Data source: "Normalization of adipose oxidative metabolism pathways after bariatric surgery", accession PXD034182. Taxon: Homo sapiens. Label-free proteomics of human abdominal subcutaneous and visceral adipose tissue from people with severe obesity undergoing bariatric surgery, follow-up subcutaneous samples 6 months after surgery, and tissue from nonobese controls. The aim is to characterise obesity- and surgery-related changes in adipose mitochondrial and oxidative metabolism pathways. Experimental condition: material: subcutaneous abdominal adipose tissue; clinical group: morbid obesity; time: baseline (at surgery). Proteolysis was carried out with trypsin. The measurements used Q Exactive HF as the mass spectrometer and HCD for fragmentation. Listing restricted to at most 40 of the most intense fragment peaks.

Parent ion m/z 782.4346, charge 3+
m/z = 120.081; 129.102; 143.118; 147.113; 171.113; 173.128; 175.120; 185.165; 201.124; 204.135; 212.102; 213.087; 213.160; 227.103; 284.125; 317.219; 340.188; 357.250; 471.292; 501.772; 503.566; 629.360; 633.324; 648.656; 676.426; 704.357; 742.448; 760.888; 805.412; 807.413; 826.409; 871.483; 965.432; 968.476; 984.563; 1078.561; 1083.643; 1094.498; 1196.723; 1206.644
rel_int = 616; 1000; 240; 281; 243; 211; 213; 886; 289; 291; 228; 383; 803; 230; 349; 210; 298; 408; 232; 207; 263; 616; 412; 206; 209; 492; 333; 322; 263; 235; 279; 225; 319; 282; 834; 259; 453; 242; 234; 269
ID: KVTFNGLNQM[Oxidation]IVIELGTNPLK, 99%
Molecular formula: C105H177N27O31S | Monoisotopic mass: 2344.2825 Da | Precursor error: -0.2 ppm | Intensity explained: 38% | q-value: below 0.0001 | Source protein: Decorin (DCN, P07585)
Labelled peaks:
147.113  y(1)
357.250  y(3)
471.292  y(4)
629.360  y(6)
742.448  y(7)
871.483  y(8)
984.563  y(9)
1083.643  y(10)
1196.723  y(11)
501.772  b(9) 2+
129.102  y(1)-H2O
120.081  imm(F)